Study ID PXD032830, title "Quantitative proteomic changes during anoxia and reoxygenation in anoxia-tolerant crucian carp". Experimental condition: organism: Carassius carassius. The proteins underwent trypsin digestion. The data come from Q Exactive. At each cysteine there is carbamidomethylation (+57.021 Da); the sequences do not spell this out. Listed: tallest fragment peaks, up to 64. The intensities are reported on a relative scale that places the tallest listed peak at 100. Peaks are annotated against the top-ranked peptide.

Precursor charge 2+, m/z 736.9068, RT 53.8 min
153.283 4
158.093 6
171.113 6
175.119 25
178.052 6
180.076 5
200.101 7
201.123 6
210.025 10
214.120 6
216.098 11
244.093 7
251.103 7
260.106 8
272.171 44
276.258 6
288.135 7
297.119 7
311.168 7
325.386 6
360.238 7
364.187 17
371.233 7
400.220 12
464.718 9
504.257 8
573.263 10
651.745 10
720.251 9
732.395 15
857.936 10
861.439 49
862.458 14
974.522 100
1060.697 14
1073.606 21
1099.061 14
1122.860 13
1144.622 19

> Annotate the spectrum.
[(974.522, "y9"), (861.439, "y8"), (175.119, "y1"), (1073.606, "y10"), (1144.622, "y11"), (732.395, "y7"), (400.220, "b4"), (216.098, "int. SQ"), (311.168, "b3-H2O"), (200.101, "int. QA"), (201.123, "b2"), (171.113, "int. AV"), (158.093, "y1-NH3")]

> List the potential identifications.
LSQAVIETQAGSLR
Probability correct: 0.99

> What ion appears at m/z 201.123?
At m/z 201.123: b2, corresponding to the first 2 residues (LS), charge 1+.

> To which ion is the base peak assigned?
At m/z 974.522: y9, corresponding to the last 9 residues (IETQAGSLR), charge 1+.

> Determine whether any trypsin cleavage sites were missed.
No site was missed.

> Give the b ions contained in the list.
b2 and b4.